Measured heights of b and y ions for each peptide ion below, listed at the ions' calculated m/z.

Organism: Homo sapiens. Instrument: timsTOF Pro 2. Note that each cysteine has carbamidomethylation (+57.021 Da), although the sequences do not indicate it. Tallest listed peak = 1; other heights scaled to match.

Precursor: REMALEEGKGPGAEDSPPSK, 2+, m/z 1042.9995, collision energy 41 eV
428.250/0.922 y4
759.352/1.000 y7
830.389/0.188 y8
887.411/0.641 y9
984.463/0.953 y10
1041.485/0.828 y11
1044.514/0.859 b9
1255.610/0.766 b12

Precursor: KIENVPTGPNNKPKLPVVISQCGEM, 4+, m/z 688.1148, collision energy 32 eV
485.272/0.147 b4
496.153/0.559 y4
525.783/0.956 b10 2+
584.340/0.941 b5
646.852/0.147 b12 2+
681.393/0.662 b6
759.425/0.397 b14 2+
782.441/1.000 b7
815.967/0.912 b15 2+
839.462/0.574 b8
936.515/0.294 b9
963.562/0.809 b18 2+
1063.620/0.368 b20 2+
1127.650/0.529 b21 2+

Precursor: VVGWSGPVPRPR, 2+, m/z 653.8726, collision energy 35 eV
442.245/0.952 b4
525.326/0.693 y4
586.298/1.000 b6
778.468/0.387 y7
865.500/0.323 y8
1035.573/0.403 b10
1108.601/0.177 y10

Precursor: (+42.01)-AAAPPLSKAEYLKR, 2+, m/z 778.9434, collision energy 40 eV
256.129/0.721 b3
353.182/0.930 b4
579.361/0.512 y4
708.404/0.256 y5
779.441/0.558 y6
907.536/0.977 y7
994.568/0.488 y8
1107.652/0.233 y9
1204.705/0.535 y10
1254.673/0.814 b12
1301.758/1.000 y11

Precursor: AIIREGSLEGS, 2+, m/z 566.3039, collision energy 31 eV
292.114/0.271 y3
454.314/0.500 b4
549.251/0.554 y6
583.356/0.283 b5
640.378/0.060 b6
727.410/1.000 b7
834.395/0.247 y8
840.494/0.699 b8
947.479/0.126 y9
969.536/0.668 b9
1026.558/0.145 b10
1060.563/0.392 y10

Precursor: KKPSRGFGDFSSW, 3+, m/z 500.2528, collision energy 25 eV
257.197/0.800 b2
292.129/0.450 y2
487.264/0.833 b9 2+
560.799/0.417 b10 2+
604.315/0.850 b11 2+
647.831/1.000 b12 2+

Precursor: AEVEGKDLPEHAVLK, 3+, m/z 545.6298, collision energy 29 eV
300.155/0.806 b3
359.265/0.657 y3
397.232/0.866 y7 2+
430.302/0.388 y4
453.774/0.179 y8 2+
486.219/0.164 b5
511.287/0.940 y9 2+
534.764/0.582 b10 2+
567.361/0.358 y5
603.293/0.179 b11 2+
603.846/0.672 y11 2+
638.812/0.164 b12 2+
668.367/1.000 y12 2+
696.404/0.179 y6
717.901/0.313 y13 2+
729.341/0.463 b7
793.457/0.552 y7
1021.568/0.687 y9
1068.521/0.343 b10
1335.727/0.746 y12

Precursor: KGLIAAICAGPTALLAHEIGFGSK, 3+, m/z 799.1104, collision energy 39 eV
291.166/0.173 y3
299.208/0.354 b3
412.292/0.299 b4
437.725/0.189 y8 2+
438.235/1.000 y4
473.243/0.488 y9 2+
478.273/0.079 b10 2+
483.329/0.165 b5
495.256/0.087 y5
554.366/0.386 b6
586.327/0.882 y11 2+
608.340/0.708 y6
612.842/0.165 b13 2+
621.846/0.260 y12 2+
667.450/0.339 b7
669.384/0.079 b14 2+
725.926/0.496 b15 2+
737.383/0.606 y7
749.407/0.417 y15 2+
761.445/0.079 b16 2+
827.481/0.102 b8
829.974/0.079 b17 2+
864.941/0.181 y17 2+
874.442/0.079 y8
898.518/0.181 b9
921.483/0.283 y18 2+
945.479/0.449 y9
955.539/0.638 b10
957.001/0.205 y19 2+
992.520/0.173 y20 2+
1058.563/0.331 y10
1134.115/0.354 y23 2+
1171.647/0.425 y11
1224.677/0.079 b13
1242.684/0.213 y12
1337.761/0.165 b14
1450.845/0.339 b15
1521.882/0.346 b16
1568.843/0.354 y16

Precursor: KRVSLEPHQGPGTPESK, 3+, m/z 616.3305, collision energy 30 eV
234.145/0.521 y2
405.745/0.107 b7 2+
460.240/0.091 y4
474.275/0.636 b8 2+
519.254/0.091 y10 2+
538.304/0.636 b9 2+
566.815/0.215 b10 2+
567.781/1.000 y11 2+
584.388/0.364 b5
615.341/0.248 b11 2+
618.309/0.372 y6
713.430/0.496 b6
715.362/0.083 y7
772.384/0.413 y8
850.939/0.364 b16 2+
900.442/0.339 y9
947.542/0.083 b8

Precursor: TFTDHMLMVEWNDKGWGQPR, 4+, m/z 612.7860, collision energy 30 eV
272.172/0.536 y2
400.230/0.217 y3
457.252/0.377 y4
529.262/0.536 y9 2+
602.257/0.159 b5
622.302/0.681 y10 2+
643.331/0.928 y5
686.823/0.348 y11 2+
700.353/0.971 y6
733.297/0.478 b6
736.357/0.739 y12 2+
828.448/0.406 y7
846.381/0.623 b7
923.940/0.304 y15 2+
943.474/0.217 y8
977.422/0.159 b8
1049.983/1.000 y17 2+
1057.517/0.753 y9
1076.490/0.145 b9

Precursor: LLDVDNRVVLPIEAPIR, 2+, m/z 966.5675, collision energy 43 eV
342.202/0.278 b3
456.293/1.000 y4
795.472/0.389 y7
1106.693/0.278 y10
1137.663/0.722 b10
1476.842/0.306 b13

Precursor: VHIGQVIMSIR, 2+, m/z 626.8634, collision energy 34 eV
237.135/0.538 b2
288.203/0.029 y2
350.219/0.576 b3
375.235/0.149 y3
407.240/0.132 b4
506.276/0.526 y4
535.299/0.240 b5
619.360/0.456 y5
634.367/0.155 b6
718.428/0.488 y6
747.451/0.149 b7
846.487/0.129 y7
903.508/1.000 y8
1016.592/0.559 y9
1153.651/0.108 y10

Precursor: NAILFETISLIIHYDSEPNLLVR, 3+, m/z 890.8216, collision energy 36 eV
299.171/0.719 b3
412.255/0.124 b4
559.324/0.135 b5
711.451/0.292 y6
728.383/0.641 y12 2+
784.925/0.506 y13 2+
841.467/0.573 y14 2+
884.983/0.708 y15 2+
941.525/0.652 y16 2+
992.049/0.742 y17 2+
1042.553/0.438 y9
1056.570/1.000 y18 2+
1130.105/0.663 y19 2+
1186.647/0.449 y20 2+
1205.616/0.427 y10
1243.189/0.686 y21 2+
1278.707/0.461 y22 2+